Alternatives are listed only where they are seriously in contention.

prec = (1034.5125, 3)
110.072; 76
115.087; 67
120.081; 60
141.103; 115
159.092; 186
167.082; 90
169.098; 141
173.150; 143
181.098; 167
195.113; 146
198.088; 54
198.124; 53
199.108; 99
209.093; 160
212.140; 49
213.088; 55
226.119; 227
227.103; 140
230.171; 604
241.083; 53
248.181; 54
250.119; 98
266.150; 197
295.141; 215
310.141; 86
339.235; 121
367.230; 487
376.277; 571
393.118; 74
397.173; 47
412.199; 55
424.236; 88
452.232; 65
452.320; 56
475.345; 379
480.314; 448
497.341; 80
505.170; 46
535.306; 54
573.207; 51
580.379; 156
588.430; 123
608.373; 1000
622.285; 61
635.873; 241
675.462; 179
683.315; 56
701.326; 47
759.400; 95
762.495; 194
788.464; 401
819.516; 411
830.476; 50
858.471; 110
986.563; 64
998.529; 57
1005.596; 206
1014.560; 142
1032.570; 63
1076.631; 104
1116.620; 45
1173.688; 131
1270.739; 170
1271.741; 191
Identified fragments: 376.28 -> y1 +K[+229.1629], 475.35 -> y2 +V, 588.43 -> y3 +I, 675.46 -> y4 +S, 762.50 -> y5 +S, 819.52 -> y6 +G, 1005.60 -> y7 +W, 1076.63 -> y8 +A, 1173.69 -> y9 +P, 1270.74 -> y10 +P, 635.87 -> y10^2+, 367.23 -> b1 +[+229.1629]-H, 480.31 -> b2 +L, 608.37 -> b3 +Q, 1032.57 -> b7, 788.46 -> b5-H2O, 1014.56 -> b7-H2O, 339.24 -> a1, 452.32 -> a2, 580.38 -> a3, 141.10 -> PA-CO internal, 169.10 -> PA internal, 181.10 -> PT-H2O internal, 195.11 -> PP internal, 198.12 -> QP-CO internal, 199.11 -> PT internal, 209.09 -> PE-H2O internal, 226.12 -> QP internal, 227.10 -> PE internal, 266.15 -> PPA internal, 393.12 -> PQS[+79.9663] internal, 412.20 -> PAWG internal, 452.23 -> PPAW internal, 505.17 -> PT[+79.9663]EP internal, 110.07 -> Imm-H, 159.09 -> Imm-W, 230.17 -> intact tag, 1271.74 -> y10 13C
Shortlist:
* [+229.1629]-HLQPTPEPQS[+79.9663]PT[+79.9663]EPPAWGSSIVK[+229.1629], low, 50%
* [+229.1629]-HLQPT[+79.9663]PEPQS[+79.9663]PTEPPAWGSSIVK[+229.1629], low, 45%
Too few site-determining ions to place the modification firmly.
Source protein: DENN domain-containing protein 4C (Dennd4c, A6H8H2); Position in protein: 962-984; Measured neutral mass: 3100.516 Da

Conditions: Species: Mus musculus. Recorded for this sample: strain: C57BL/6J; material: pancreatic islets.